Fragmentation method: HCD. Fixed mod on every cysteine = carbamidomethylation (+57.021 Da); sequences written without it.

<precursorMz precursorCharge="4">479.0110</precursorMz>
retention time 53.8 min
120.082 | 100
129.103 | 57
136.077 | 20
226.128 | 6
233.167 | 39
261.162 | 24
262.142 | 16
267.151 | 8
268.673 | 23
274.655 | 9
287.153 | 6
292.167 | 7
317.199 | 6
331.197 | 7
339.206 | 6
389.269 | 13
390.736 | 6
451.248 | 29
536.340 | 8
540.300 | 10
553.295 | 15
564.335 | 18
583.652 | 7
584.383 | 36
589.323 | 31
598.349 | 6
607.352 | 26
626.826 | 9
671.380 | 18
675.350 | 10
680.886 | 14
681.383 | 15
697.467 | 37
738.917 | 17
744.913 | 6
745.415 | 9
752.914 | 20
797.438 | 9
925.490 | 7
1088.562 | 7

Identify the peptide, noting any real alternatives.
FFRIPFIRPADQYKD
Estimated confidence: very strong, 99%
Next best: none close

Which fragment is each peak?
Imm-F at 120.082, Imm-Y at 136.077, b3^2 at 226.128, int(FI-CO) at 233.167, int(FI) at 261.162, y2 at 262.142, a2 at 267.151, int(YK) at 292.167, b5^2 at 331.197, b3 at 451.248, a4 at 536.340, y13^3 at 540.300, y9^2 at 553.295, b4 at 564.335, y14^3 at 589.323, y10^2 at 626.826, y11^2 at 675.350, b11^2 at 680.886, b11^2+i at 681.383, b12^2 at 744.913, b12^2+i at 745.415

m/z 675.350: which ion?
Ion: y11^2. m/z: 675.350. Corresponds to the last 11 residues (PFIRPADQYKD), charge 2+.

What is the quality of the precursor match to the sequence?
theoretical_mz=479.0072; error=+8.0 ppm.

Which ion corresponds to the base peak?
mz=120.082; ion=Imm-F; description=the immonium ion of phenylalanine